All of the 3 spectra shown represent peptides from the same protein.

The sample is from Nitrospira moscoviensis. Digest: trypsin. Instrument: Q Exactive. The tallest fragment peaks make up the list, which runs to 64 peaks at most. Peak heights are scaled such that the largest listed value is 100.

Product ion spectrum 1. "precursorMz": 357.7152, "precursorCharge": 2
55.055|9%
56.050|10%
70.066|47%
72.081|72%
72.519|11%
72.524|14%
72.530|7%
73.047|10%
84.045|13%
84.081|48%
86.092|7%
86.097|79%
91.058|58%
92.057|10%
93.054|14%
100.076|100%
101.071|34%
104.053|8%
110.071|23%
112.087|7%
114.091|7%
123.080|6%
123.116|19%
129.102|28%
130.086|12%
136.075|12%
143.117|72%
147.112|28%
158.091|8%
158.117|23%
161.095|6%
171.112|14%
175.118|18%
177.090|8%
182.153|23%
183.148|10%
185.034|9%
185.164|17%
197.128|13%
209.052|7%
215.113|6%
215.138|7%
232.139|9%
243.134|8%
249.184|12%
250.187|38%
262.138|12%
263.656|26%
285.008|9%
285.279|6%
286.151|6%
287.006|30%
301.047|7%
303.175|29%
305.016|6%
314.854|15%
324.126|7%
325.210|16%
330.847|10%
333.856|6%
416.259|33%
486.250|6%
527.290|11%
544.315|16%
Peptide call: GLQLAGR (99%)
Peak assignments: 175.12 y1 | 232.14 y2 | 303.18 y3 | 416.26 y4 | 544.32 y5 | 171.11 b2 | 158.09 y1-NH3 | 215.11 y2-NH3 | 286.15 y3-NH3 | 527.29 y5-NH3 | 143.12 a2 | 84.05 immonium Q-NH3 | 86.10 immonium L/I | 101.07 immonium Q | 112.09 immonium R-NH3

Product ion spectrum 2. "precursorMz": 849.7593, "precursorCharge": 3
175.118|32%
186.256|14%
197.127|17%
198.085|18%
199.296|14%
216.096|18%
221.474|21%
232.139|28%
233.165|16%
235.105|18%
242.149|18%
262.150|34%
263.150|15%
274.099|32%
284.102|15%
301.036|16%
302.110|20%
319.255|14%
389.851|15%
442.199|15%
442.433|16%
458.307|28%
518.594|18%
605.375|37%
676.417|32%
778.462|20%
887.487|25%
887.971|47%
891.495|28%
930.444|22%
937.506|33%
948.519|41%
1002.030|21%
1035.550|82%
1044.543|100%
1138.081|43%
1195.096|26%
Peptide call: SADWSQVRPEWGLSGNTAFIIGR (99%)
Peak assignments: 175.12 y1 | 232.14 y2 | 458.31 y4 | 605.38 y5 | 676.42 y6 | 891.50 y8 | 948.52 y9 | 1035.55 y10 | 1044.54 y19++ | 1195.10 y21++ | 274.10 b3 | 930.44 b8 | 198.09 int(SQ-H2O) | 216.10 int(SQ) | 302.11 int(DW)

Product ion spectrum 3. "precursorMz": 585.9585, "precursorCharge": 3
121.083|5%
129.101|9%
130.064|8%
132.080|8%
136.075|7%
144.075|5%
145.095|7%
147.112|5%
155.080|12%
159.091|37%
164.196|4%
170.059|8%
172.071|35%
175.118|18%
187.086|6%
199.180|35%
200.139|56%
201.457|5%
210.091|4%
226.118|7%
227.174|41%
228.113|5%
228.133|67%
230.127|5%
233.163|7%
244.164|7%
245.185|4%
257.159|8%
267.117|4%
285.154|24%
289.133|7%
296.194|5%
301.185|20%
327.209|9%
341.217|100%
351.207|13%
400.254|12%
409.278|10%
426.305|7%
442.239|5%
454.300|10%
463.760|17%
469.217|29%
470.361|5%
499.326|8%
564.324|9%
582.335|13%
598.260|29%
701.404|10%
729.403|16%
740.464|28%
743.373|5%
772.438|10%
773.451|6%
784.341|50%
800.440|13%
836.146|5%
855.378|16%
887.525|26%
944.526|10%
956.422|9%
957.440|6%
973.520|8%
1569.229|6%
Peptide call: LGRPGTFATAWEYMR (99%)
Peak assignments: 175.12 y1 | 469.22 y3 | 598.26 y4 | 784.34 y5 | 855.38 y6 | 956.42 y7 | 327.21 b3 | 582.34 b6 | 729.40 b7 | 800.44 b8 | 289.13 y2-NH3 | 564.32 b6-H2O | 442.24 b9-H2O++ | 701.40 a7 | 772.44 a8 | 136.08 immonium Y | 159.09 immonium W
Further peaks fit a co-eluting peptide: NGLFGAIVVGPK, 2+, precursor 586.34. Ions: 147.11 y1 | 172.07 b2 | 244.16 y2 | 285.15 b3 | 301.19 y3 | 400.25 y4 | 740.46 y8 | 887.53 y9

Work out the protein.
Probable inorganic carbon transporter subunit DabA (dabA, A0A0K2GK39).

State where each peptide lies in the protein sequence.
LGRPGTFATAWEYMR (332-346), SADWSQVRPEWGLSGNTAFIIGR (891-913), GLQLAGR (919-925).

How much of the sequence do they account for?
Coverage = 45/1079 residues = 4%.